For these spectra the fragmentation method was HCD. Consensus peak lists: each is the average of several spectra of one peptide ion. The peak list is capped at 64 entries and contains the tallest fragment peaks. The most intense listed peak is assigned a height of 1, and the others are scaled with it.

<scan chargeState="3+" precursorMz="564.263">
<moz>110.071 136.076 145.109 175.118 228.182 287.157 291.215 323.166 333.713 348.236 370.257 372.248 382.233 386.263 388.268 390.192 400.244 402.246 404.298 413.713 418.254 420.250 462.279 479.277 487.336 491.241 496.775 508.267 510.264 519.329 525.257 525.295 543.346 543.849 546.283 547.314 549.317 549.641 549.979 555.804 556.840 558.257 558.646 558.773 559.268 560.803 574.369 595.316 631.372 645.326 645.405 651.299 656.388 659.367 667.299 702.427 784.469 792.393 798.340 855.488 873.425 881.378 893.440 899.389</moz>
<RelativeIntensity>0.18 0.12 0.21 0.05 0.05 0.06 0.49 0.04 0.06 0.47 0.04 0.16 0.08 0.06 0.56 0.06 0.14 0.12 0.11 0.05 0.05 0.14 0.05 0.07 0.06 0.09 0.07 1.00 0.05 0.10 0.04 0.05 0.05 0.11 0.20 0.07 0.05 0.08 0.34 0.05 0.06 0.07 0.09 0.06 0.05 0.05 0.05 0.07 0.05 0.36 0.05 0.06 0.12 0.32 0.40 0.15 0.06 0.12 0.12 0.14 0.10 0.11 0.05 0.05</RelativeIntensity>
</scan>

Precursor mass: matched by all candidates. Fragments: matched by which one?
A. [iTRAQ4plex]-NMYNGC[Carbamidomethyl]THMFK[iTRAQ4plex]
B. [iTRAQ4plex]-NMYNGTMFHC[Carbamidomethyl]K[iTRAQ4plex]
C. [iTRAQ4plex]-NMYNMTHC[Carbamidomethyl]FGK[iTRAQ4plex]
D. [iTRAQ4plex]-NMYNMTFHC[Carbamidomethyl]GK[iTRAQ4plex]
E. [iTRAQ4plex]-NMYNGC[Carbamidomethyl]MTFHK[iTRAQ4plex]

D - [iTRAQ4plex]-NMYNMTFHC[Carbamidomethyl]GK[iTRAQ4plex].

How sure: 0.99
Annotation:
| m/z | ion |
|---|---|
| 110.071 | H immonium |
| 136.076 | Y immonium |
| 145.109 | whole tag |
| 291.215 | y1 |
| 323.166 | y4^2 |
| 348.236 | y2 |
| 390.192 | b2 |
| 491.241 | y3-NH3 |
| 508.267 | y3 |
| 525.257 | a3 |
| 558.257 | precursor-H2O^3 |
| 645.326 | y4 |
| 651.299 | y9^2 |
| 667.299 | b4 |
| 792.393 | y5 |
| 798.340 | b5 |
| 881.378 | b6-H2O |
| 893.440 | y6 |
| 899.389 | b6 |